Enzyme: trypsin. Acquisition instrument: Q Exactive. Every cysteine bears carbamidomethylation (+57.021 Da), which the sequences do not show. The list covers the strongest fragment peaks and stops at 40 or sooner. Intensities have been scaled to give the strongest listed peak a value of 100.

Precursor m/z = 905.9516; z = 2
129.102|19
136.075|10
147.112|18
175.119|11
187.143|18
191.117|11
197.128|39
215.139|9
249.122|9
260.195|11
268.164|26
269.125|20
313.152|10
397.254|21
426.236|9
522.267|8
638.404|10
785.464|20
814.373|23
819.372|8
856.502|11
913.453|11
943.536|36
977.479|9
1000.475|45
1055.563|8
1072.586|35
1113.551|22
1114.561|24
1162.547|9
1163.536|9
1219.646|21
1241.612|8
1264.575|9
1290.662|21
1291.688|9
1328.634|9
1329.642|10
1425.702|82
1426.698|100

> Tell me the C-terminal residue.
Arginine, i.e. R.

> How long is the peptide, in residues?
A total of 17 residues.

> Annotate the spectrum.
y1 (175.119); y4 (522.267); y6 (814.373); y7 (913.453); y8 (1000.475); y9 (1113.551); y10 (1241.612); y11 (1328.634); y12 (1425.702); a2 (129.102); int. PSQ (313.152); int. PSQL (426.236); imm. Y (136.075); y9 13C (1114.561); y11 13C (1329.642); y12 13C (1426.698)

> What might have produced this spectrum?
VGGATPSQLSVYEEFAR
Posterior probability: 0.99
Alternatives: none found

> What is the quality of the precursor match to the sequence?
From the calculated m/z, 905.9521, an error of -0.6 ppm follows.

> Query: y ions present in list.
y1, y4, y6, y7, y8, y9, y10, y11 and y12.

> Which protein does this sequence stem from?
CNOT1 (MEDL_44044, A0A8S3TC05), residues 602 to 618; it is shared, with other genes numbering 1.

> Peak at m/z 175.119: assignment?
For m/z 175.119, the assignment is y1: the last residue (R), charge 1+.